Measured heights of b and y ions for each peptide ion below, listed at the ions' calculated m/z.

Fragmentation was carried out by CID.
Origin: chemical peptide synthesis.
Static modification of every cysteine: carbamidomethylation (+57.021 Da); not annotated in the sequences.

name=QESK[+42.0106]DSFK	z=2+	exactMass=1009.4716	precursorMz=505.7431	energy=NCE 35
mz | RelativeIntensity | annotation
147.113 | 1 | y1
258.108 | 1 | b2
294.181 | 2 | y2
345.140 | 1 | b3
377.193 | 6 | y6^2
381.213 | 6 | y3
496.240 | 100 | y4
666.346 | 2 | y5
753.378 | 5 | y6
864.373 | 1 | b7

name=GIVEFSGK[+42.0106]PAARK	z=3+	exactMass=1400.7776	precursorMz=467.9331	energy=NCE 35
mz | RelativeIntensity | annotation
171.113 | 8 | b2
270.181 | 4 | b3
356.727 | 3 | y6^2
385.238 | 3 | y7^2
399.224 | 3 | b4
428.754 | 5 | y8^2
430.729 | 2 | b8^2
502.288 | 14 | y9^2
546.292 | 1 | b5
566.809 | 22 | y10^2
616.343 | 100 | y11^2
628.343 | 2 | b12^2
633.324 | 1 | b6
690.346 | 1 | b7

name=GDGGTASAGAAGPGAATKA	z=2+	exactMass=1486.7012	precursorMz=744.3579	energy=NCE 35
mz | RelativeIntensity | annotation
218.150 | 3 | y2
230.077 | 2 | b3
287.099 | 1 | b4
319.198 | 10 | y3
372.206 | 3 | y9^2
388.146 | 2 | b5
390.235 | 19 | y4
459.183 | 6 | b6
461.272 | 5 | y5
471.754 | 1 | y12^2
515.270 | 5 | y13^2
518.293 | 2 | y6
546.215 | 6 | b7
601.312 | 4 | y15^2
615.346 | 43 | y7
617.253 | 17 | b8
629.823 | 6 | y16^2
658.334 | 12 | y17^2
672.367 | 93 | y8
674.274 | 9 | b9
699.834 | 19 | b18^2
715.847 | 4 | y18^2
814.442 | 24 | y10
816.348 | 33 | b11
871.463 | 100 | y11
873.370 | 17 | b12
942.500 | 44 | y12
1027.444 | 3 | b14
1029.532 | 53 | y13
1098.481 | 20 | b15
1100.569 | 21 | y14
1169.518 | 15 | b16
1201.617 | 2 | y15
1270.566 | 21 | b17

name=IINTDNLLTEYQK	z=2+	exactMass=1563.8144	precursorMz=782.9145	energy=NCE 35
mz | RelativeIntensity | annotation
227.175 | 4 | b2
275.171 | 6 | y2
341.218 | 9 | b3
438.235 | 43 | y3
442.266 | 6 | b4
557.293 | 16 | b5
567.277 | 47 | y4
668.325 | 100 | y5
669.830 | 64 | y11^2
671.336 | 12 | b6
726.372 | 16 | y12^2
894.493 | 19 | y7
897.504 | 24 | b8
998.552 | 12 | b9
1008.536 | 40 | y8
1123.563 | 34 | y9
1127.594 | 16 | b10
1224.611 | 31 | y10
1290.658 | 8 | b11
1338.654 | 78 | y11
1418.716 | 12 | b12

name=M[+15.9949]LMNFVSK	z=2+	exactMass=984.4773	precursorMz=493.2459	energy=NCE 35
mz | RelativeIntensity | annotation
234.145 | 15 | y2
261.127 | 21 | b2
333.213 | 4 | y3
363.186 | 1 | y6^2
392.167 | 15 | b3
480.282 | 7 | y4
506.210 | 1 | b4
594.325 | 34 | y5
653.279 | 4 | b5
725.365 | 100 | y6
752.347 | 7 | b6
838.449 | 7 | y7
839.379 | 6 | b7

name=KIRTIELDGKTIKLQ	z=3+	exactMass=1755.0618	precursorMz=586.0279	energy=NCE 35
mz | RelativeIntensity | annotation
194.631 | 1 | y3^2
242.186 | 3 | b2
260.160 | 12 | y2
365.745 | 3 | y6^2
371.235 | 4 | b6^2
388.255 | 14 | y3
394.255 | 40 | y7^2
398.287 | 3 | b3
427.777 | 8 | b7^2
451.769 | 8 | y8^2
485.290 | 27 | b8^2
499.335 | 23 | b4
501.340 | 20 | y4
508.311 | 36 | y9^2
513.801 | 9 | b9^2
572.832 | 11 | y10^2
577.848 | 59 | b10^2
602.387 | 54 | y5
612.419 | 8 | b5
628.372 | 28 | b11^2
629.374 | 4 | y11^2
679.898 | 5 | y12^2
684.914 | 12 | b12^2
730.482 | 8 | y6
741.462 | 36 | b6
748.962 | 22 | b13^2
757.949 | 3 | y13^2
787.504 | 15 | y7
805.504 | 100 | b14^2
814.491 | 8 | y14^2
854.546 | 21 | b7
902.531 | 9 | y8
969.573 | 52 | b8
1015.615 | 1 | y9
1026.594 | 21 | b9
1154.689 | 2 | b10